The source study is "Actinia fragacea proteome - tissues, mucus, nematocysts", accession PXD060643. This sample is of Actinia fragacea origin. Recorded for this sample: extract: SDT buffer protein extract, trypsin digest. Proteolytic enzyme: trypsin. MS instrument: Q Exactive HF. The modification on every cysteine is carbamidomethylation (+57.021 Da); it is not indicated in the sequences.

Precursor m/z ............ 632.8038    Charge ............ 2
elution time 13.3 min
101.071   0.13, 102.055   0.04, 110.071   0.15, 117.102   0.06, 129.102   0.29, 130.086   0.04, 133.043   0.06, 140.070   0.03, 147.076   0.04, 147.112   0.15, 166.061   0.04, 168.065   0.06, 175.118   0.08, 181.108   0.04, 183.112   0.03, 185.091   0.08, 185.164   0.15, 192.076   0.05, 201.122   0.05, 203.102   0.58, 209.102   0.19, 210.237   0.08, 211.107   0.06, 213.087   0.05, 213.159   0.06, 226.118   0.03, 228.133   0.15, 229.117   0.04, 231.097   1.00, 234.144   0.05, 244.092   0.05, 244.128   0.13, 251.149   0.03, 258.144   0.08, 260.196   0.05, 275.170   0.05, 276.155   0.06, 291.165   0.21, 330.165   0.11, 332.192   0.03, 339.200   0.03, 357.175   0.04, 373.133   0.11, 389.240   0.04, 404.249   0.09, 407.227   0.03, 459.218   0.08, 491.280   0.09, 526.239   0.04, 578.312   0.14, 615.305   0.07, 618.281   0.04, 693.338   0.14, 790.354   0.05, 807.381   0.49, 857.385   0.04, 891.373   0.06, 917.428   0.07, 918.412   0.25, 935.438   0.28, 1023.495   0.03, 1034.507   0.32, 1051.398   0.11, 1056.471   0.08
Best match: TEVQNDSSLGSK (0.99)
Elemental formula: C50H85N15O23; Precursor error: -1.0 ppm; Measured neutral mass: 1263.593 Da; Cleavage: one end was not made by the enzyme
Peak annotations:
101.071 imm. Q
102.055 imm. E
129.102 y1-18
130.086 y1-17
147.112 y1
183.112 int. SL-18
201.122 int. SL
203.102 a2
211.107 int. EV-18
213.087 b2-18
228.133 int. VQ
229.117 int. EV
231.097 b2
234.144 y2
258.144 int. SLG
291.165 y3
330.165 b3
357.175 int. EVQ
404.249 y4
459.218 y9-18^2
491.280 y5
578.312 y6
693.338 y7
790.354 y8-17
807.381 y8
917.428 y9-18
918.412 y9-17
935.438 y9
1034.507 y10